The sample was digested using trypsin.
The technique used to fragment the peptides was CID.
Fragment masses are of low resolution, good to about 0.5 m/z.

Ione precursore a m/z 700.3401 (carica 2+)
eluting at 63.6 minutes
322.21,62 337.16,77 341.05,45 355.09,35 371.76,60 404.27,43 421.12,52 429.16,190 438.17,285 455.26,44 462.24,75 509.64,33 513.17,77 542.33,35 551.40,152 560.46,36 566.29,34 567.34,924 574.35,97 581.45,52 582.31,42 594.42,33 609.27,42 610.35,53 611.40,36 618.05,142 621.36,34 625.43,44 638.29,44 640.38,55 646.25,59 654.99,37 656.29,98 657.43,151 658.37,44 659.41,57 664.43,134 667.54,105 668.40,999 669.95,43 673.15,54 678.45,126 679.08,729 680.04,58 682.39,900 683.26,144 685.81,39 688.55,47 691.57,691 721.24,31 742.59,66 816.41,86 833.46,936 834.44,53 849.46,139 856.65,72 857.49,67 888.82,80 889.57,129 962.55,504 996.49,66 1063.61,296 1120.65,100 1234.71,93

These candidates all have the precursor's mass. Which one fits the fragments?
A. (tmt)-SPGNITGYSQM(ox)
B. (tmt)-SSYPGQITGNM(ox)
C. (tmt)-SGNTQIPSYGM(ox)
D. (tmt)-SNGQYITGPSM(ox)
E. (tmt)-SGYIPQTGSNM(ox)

Answer: B
Looking at matched b and y ions, we get 2 for A, 15 for B, 2 for C, 2 for D and 2 for E.

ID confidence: confident, 99%
Fragment annotation: y3 (337.16) | b2 (404.27) | y4-NH3 (421.12) | y4 (438.17) | y5 (551.40) | b3 (567.34) | b4 (664.43) | p-H2O++ (691.57) | y8-NH3 (816.41) | y8 (833.46) | y8 iso1 (834.44) | b6 (849.46) | b7 (962.55) | y9 (996.49) | b8 (1063.61) | b9 (1120.65) | b10 (1234.71)